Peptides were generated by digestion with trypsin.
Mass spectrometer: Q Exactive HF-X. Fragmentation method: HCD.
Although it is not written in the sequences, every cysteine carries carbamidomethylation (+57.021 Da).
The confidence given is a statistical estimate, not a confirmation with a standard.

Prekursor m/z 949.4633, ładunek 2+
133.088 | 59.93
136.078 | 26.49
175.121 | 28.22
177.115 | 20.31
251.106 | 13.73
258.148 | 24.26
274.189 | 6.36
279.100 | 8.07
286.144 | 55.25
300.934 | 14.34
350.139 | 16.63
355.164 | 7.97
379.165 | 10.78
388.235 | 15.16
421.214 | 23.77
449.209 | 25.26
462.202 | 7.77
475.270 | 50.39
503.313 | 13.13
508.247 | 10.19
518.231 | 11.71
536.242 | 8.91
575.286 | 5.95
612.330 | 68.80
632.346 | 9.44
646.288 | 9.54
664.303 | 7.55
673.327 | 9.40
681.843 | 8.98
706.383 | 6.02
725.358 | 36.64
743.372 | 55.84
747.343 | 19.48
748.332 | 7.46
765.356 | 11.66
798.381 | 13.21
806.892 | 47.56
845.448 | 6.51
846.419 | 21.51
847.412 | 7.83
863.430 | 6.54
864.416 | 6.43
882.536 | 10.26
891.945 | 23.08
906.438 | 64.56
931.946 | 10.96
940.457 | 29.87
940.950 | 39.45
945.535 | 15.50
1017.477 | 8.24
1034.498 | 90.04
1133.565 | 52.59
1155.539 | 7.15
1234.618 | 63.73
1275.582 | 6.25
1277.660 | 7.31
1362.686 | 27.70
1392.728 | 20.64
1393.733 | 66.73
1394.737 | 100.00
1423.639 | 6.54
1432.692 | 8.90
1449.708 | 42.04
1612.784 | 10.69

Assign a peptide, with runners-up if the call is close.
  N[Deamidated]GIYSQTVQYMHSNVR	99%

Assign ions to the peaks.
imm. Y	136.08
y1	175.12
int. YS	251.11
a3	258.15
y2	274.19
b3	286.14
int. YSQ	379.17
y3	388.24
a4	421.21
b4	449.21
y4	475.27
a5	508.25
b5-H2O	518.23
b5	536.24
y5	612.33
b6-H2O	646.29
b6	664.30
y11-NH3²⁺	673.33
y11²⁺	681.84
y12²⁺	725.36
y6	743.37
b7-H2O	747.34
b7-NH3	748.33
b7	765.36
y13-NH3²⁺	798.38
y13²⁺	806.89
y14²⁺	863.43
b8	864.42
y15²⁺	891.95
y7	906.44
precursor-H2O²⁺	940.46
precursor-NH3²⁺	940.95
y8-NH3	1017.48
y8	1034.50
y9	1133.57
b10	1155.54
y10	1234.62
y11	1362.69
b12	1423.64
y12-NH3	1432.69
y12	1449.71
y13	1612.78